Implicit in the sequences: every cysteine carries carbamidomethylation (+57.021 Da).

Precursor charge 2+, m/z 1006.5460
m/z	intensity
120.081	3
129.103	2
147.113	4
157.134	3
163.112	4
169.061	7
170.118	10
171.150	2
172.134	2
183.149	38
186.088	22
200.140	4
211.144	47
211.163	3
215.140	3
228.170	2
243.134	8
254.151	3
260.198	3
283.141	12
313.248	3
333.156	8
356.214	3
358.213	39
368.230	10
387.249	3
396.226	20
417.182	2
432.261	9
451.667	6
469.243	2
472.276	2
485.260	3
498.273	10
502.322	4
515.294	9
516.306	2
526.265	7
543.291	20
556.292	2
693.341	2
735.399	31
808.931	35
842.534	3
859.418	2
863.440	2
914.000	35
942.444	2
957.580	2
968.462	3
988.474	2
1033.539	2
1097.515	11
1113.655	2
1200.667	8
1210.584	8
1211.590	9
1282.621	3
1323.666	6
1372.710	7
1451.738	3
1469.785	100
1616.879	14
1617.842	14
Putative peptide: GQPIFPGDSGVDQLVEIIK
Match probability: 0.99
Next best: -
Formula: C91H146N22O29
Theoretical neutral mass: 2011.0626 Da
Precursor error: +7.4 ppm
Matched intensity: 73%
Bond coverage: 10 of 18
Neutral mass: 2011.077 Da
Order not fixed by the main ion series: G1-Q2, P6-D8, G10-D12, Q13-V15, E16-I17
Peak annotations:
1469.785  y14
211.144  int PI
358.213  int PIF
183.149  int PI-CO
914.000  y17^2
808.931  y15^2
735.399  y14^2
186.088  b2
543.291  b5
396.226  b4
1616.879  y15
283.141  b3
368.230  a4
1200.667  y11
243.134  int EI
169.061  b2-NH3
526.265  b5-NH3
147.113  y1
502.322  y4
842.534  y7
215.140  int EI-CO
260.198  y2
120.081  imm F
129.103  y1-H2O
1113.655  y10

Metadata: The sample was obtained from Homo sapiens. The fragmentation method was HCD.